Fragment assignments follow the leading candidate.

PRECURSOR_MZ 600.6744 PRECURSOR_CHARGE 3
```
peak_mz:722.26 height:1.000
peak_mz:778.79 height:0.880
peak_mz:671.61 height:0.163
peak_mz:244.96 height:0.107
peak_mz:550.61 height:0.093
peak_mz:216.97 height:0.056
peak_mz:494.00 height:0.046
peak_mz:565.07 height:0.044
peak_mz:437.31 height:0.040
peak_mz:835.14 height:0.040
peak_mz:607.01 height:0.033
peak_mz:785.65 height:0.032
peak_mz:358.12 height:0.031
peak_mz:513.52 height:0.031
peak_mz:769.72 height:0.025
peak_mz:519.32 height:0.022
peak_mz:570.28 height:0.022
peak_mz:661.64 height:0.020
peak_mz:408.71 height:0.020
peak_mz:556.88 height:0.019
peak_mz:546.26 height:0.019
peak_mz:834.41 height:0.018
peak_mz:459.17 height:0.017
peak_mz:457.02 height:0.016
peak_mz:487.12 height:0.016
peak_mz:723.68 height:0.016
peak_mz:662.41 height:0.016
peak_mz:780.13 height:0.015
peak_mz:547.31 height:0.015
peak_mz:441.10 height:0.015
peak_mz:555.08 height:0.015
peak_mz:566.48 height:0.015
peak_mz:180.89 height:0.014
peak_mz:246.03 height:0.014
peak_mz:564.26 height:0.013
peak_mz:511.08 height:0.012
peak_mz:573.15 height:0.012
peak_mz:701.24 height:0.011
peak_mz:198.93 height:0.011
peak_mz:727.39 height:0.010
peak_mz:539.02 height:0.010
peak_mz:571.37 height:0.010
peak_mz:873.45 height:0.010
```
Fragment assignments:
y9++ 408.71
y10 873.45
y10++ 437.31
y11++ 494.00
y12++ 550.61
y13++ 607.01
y15++ 722.26
y16++ 778.79
b2 244.96
b3 358.12
b5-H2O 570.28
a2 216.97
y14++ or b13++ 671.61
b5-H2O isotope 571.37
Hits:
1. DEITELILGAAKSAGALK [almost certain, 99%]
PTMs: none
Calculated monoisotopic mass: 1799.0040 Da
Source protein: Uncharacterized urease accessory protein ureG-like (SPCPB16A4.05c, Q96WV0)
Location: 269-286
Taxon: Schizosaccharomyces pombe
Observed mass: 1799.001 Da
Order taken from the database: D1-E2, T4-E5, A10-K18

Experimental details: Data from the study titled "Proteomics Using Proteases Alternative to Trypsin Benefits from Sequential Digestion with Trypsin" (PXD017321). In terms of species, the sample is from Schizosaccharomyces pombe OY26. Sample conditions: strain: oy26; material: whole cell lysate; extract: in-gel digest with AspN. The protein sample was treated with Asp-N for digestion. Instrument = LTQ Orbitrap Elite; fragmentation = CID. Expect fragment mass errors of up to 0.5 m/z.